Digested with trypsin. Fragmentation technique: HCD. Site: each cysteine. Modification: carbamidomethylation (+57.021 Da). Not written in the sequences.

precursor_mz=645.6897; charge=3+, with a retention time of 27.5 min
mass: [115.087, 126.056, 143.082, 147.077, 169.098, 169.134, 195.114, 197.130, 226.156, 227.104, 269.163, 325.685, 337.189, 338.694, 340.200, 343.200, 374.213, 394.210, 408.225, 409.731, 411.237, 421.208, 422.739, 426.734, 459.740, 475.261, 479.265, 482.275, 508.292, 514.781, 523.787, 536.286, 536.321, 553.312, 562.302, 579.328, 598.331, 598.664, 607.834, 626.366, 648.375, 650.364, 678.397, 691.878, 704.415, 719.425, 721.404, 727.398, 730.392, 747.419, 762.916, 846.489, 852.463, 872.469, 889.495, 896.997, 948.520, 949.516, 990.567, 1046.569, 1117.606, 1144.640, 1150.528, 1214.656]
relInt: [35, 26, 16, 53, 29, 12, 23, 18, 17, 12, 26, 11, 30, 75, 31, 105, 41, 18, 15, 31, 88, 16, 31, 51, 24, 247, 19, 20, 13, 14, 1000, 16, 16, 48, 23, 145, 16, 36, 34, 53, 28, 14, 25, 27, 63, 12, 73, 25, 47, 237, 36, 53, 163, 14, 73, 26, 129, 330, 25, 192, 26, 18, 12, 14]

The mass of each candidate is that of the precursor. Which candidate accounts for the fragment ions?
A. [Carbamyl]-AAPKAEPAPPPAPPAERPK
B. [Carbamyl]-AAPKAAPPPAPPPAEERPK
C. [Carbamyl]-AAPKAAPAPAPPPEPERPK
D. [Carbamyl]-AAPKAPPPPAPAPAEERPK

Answer: C

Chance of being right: 0.99
Fragment assignments: 626.366: y(5); 852.463: y(7); 426.734: y(7)(2+); 949.516: y(8); 475.261: y(8)(2+); 1046.569: y(9); 523.787: y(9)(2+); 1117.606: y(10); 1214.656: y(11); 607.834: y(11)(2+); 691.878: y(13)(2+); 727.398: y(14)(2+); 762.916: y(15)(2+); 411.237: b(4); 482.275: b(5); 553.312: b(6); 650.364: b(7); 325.685: b(7)(2+); 721.404: b(8); 409.731: b(9)(2+); 889.495: b(10); 226.156: y(2)-H2O; 514.781: y(9)-H2O(2+); 394.210: b(4)-NH3; 536.286: b(6)-NH3; 872.469: b(10)-NH3; 115.087: int(AA-CO); 143.082: int(AA); 169.098: int(AP); 195.114: int(PP); 227.104: int(PE); 337.189: int(APAP); 421.208: int(PPPE); 536.321: int(PKAAPA)